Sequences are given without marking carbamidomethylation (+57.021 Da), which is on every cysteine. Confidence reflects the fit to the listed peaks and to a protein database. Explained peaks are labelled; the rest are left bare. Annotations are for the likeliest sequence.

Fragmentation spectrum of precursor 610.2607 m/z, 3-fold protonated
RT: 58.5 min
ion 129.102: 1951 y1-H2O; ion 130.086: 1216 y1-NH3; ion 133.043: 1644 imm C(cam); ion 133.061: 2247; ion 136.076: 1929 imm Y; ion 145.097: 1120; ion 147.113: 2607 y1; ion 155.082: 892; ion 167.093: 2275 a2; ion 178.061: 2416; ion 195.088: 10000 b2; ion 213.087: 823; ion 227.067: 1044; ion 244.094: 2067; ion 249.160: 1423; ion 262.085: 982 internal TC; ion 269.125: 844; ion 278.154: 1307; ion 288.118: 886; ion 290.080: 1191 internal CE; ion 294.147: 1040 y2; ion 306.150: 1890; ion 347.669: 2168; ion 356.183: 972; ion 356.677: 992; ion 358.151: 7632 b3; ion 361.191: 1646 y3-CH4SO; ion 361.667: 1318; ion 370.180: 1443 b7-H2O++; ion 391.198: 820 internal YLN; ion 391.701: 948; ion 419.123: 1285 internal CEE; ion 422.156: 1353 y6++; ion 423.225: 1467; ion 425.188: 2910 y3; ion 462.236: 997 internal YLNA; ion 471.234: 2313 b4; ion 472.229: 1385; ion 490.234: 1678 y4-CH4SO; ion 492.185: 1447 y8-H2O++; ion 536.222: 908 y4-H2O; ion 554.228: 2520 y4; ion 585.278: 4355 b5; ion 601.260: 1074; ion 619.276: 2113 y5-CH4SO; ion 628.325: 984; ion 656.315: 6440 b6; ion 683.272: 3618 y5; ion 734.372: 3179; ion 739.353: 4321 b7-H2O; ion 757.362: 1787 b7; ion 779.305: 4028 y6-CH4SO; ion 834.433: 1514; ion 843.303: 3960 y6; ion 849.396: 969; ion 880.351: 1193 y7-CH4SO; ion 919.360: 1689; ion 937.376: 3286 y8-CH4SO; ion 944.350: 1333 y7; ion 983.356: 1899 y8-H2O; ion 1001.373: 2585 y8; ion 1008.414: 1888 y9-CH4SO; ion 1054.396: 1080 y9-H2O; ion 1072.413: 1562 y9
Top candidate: GHYLNATAGTCEEMM(ox)K
Certainty: possible, 55%
Competing matches: GHYLNATAGTCEEM(ox)MK (possible, 45%)
Same sequence; the site is what is uncertain.
Protein match: Ribulose bisphosphate carboxylase large chain (rbcL, P27066)
Protein positions: 237-252
Protein's organism: Glycine max
Neutral mass: 1827.760 Da

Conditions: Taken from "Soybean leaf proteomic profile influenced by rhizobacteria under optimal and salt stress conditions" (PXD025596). Species of origin: Glycine max. Experimental condition: material: leaf; setting: growth chamber, vermiculite; time: 28 days after planting. The sample was digested using trypsin. The spectra were recorded on Q Exactive HF.